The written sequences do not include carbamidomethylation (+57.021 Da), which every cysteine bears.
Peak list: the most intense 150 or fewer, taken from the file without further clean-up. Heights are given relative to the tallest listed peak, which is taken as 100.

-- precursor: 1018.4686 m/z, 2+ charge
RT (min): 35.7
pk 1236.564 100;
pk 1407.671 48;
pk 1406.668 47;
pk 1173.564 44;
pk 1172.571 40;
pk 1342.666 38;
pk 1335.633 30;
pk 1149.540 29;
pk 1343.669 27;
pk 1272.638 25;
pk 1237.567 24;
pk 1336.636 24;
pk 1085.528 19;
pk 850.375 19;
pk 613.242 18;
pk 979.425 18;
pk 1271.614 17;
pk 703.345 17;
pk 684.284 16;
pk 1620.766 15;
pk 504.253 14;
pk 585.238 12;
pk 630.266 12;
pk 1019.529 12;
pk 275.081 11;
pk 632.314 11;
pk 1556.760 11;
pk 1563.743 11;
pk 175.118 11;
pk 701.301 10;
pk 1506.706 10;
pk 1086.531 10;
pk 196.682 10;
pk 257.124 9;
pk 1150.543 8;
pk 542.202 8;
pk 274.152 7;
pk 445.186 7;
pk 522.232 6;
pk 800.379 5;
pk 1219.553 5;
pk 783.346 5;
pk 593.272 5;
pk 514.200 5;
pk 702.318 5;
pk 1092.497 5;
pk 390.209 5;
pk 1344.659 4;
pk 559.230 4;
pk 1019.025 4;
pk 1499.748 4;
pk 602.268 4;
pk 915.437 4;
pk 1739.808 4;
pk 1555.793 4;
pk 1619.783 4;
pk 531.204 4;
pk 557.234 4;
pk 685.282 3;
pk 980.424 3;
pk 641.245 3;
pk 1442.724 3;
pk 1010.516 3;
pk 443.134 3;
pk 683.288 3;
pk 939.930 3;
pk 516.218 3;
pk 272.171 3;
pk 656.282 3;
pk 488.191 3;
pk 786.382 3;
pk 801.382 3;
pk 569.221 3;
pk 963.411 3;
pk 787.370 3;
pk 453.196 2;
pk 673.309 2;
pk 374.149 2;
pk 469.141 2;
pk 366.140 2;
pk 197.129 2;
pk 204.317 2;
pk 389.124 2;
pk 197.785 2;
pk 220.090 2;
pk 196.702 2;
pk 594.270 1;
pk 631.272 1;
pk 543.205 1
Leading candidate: AANCGGVAVSGLEM(+15.99)AQNSQR
Confidence in the match: secure, 99%
Error: +0.7 ppm; Backbone bonds with an ion: 15 of 19; Taxon: Sordaria macrospora
Fragment matches: {"175.118": "y1", "390.209": "y3", "504.253": "y4", "632.314": "y5", "703.345": "y6", "850.375": "y7", "979.425": "y8", "1092.497": "y9", "1149.540": "y10", "1236.564": "y11", "1335.633": "y12", "1406.668": "y13", "1619.783": "y16", "257.124": "b3", "531.204": "b6", "630.266": "b7", "701.301": "b8", "800.379": "b9", "786.382": "y7-CH4SO", "1085.528": "y10-CH4SO", "1172.571": "y11-CH4SO", "1219.553": "y11-NH3", "1342.666": "y13-CH4SO", "613.242": "b7-NH3", "683.288": "b8-H2O", "684.284": "b8-NH3", "783.346": "b9-NH3", "602.268": "a7", "673.309": "a8", "275.081": "internal NC", "374.149": "internal CGGV", "389.124": "internal NCGG", "631.272": "b7 isotope", "685.282": "b8-NH3 isotope", "801.382": "b9 isotope", "980.424": "y8 isotope", "1086.531": "y10-CH4SO isotope", "1150.543": "y10 isotope", "1173.564": "y11-CH4SO isotope", "1237.567": "y11 isotope", "1336.636": "y12 isotope", "1343.669": "y13-CH4SO isotope", "1407.671": "y13 isotope"}

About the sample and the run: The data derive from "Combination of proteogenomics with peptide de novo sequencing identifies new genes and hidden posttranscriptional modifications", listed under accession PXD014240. Biological source: Sordaria macrospora. Experimental condition: strain: R19027 (wild type); genotype: wild type; genome: PRJNA391581; material: mycelium; time: 7 days; medium: BMM liquid medium; method: trypsin digestion, pH 8. Enzymatic digestion was performed using trypsin.